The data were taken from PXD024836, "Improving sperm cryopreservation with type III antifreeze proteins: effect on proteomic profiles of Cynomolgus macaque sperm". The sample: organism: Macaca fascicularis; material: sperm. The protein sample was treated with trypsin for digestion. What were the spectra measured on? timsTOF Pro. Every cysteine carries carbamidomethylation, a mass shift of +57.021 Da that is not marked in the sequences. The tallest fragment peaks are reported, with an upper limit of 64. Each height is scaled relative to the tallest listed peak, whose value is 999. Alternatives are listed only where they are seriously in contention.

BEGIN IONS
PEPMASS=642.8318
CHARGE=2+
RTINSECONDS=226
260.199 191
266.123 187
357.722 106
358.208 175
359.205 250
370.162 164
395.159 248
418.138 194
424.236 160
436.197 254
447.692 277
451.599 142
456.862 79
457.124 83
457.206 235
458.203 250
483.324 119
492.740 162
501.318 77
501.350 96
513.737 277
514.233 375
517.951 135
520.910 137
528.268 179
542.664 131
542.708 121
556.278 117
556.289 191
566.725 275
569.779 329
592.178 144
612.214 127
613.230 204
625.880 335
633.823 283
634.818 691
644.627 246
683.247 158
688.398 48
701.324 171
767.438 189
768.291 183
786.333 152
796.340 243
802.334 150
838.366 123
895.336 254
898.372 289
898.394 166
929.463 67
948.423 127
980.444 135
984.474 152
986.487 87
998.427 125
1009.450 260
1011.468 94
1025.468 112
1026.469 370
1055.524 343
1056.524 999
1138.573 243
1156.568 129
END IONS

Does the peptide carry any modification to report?
Negative.

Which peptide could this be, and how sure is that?
KTAGCEHQLLK
Confidence: 99%
Also possible: none

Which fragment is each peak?
260.199 y2 | 358.208 b4 | 447.692 b8-H2O++ | 483.324 y4-H2O | 492.740 y8++ | 528.268 y9++ | 569.779 b10++ | 633.823 precursor-H2O++ | 767.438 y6 | 984.474 y8 | 1025.468 b9 | 1055.524 y9 | 1138.573 b10 | 1156.568 y10

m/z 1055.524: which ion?
Peak at m/z 1055.524, assigned y9: the last 9 residues (AGCEHQLLK), charge 1+.

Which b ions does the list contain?
b4, b9 and b10.

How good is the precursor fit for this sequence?
Referenced to the computed m/z of 642.8401, the error is -12.9 ppm.